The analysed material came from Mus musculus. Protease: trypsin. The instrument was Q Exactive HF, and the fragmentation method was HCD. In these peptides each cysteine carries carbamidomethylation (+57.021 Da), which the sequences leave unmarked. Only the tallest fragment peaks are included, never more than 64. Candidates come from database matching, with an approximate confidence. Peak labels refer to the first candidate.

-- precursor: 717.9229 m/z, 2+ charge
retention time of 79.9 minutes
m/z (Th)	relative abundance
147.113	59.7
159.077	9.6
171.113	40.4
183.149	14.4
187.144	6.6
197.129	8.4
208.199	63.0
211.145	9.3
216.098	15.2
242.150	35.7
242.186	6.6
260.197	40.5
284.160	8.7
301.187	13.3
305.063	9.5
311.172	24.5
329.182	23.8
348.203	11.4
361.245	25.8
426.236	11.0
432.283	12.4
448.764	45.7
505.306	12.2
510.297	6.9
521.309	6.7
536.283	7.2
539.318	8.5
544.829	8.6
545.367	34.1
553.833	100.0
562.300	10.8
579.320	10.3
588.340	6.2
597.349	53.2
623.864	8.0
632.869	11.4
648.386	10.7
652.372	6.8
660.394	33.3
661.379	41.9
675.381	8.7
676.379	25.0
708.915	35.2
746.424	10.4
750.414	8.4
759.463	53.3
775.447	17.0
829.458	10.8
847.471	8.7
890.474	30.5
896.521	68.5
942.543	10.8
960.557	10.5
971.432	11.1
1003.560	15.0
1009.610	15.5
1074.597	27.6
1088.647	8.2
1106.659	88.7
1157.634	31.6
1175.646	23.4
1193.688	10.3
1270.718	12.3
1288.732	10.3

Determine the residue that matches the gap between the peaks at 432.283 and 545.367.
The separation is 113.084, consistent with leucine or isoleucine (L/I) at residue mass 113.084.

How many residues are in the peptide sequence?
14 amino acid residues.

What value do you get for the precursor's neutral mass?
1433.831 Da. Working: subtract the proton mass 1.00728 from the m/z, then multiply by 2.

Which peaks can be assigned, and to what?
147.113: y1; 260.197: y2; 361.245: y3; 432.283: y4; 545.367: y5; 660.394: y6; 759.463: y7; 896.521: y8; 448.764: y8++; 1009.610: y9; 505.306: y9++; 1106.659: y10; 553.833: y10++; 1193.688: y11; 597.349: y11++; 632.869: y12++; 661.379: y13++; 171.113: b2; 242.150: b3; 329.182: b4; 426.236: b5; 539.318: b6; 676.379: b7; 775.447: b8; 890.474: b9; 1003.560: b10; 1074.597: b11; 1175.646: b12; 1288.732: b13; 242.186: y2-H2O; 1088.647: y10-H2O; 544.829: y10-H2O++; 588.340: y11-H2O++; 623.864: y12-H2O++; 652.372: y13-H2O++; 311.172: b4-H2O; 521.309: b6-H2O; 1157.634: b12-H2O; 579.320: b12-H2O++; 1270.718: b13-H2O; 301.187: a4; 648.386: a7; 708.915: precursor-H2O++; 159.077: int. AS; 183.149: int. PL-CO; 211.145: int. PL; 216.098: int. GAS; 348.203: int. PLH; 562.300: int. PLHVD; 675.381: int. PLHVDL

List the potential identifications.
LGASPLHVDLATLK
Confidence in the match: near certain
Competing matches: none

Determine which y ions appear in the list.
y1, y2, y3, y4, y5, y6, y7, y8, y9, y10, y11, y12 and y13.

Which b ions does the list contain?
b2, b3, b4, b5, b6, b7, b8, b9, b10, b11, b12 and b13.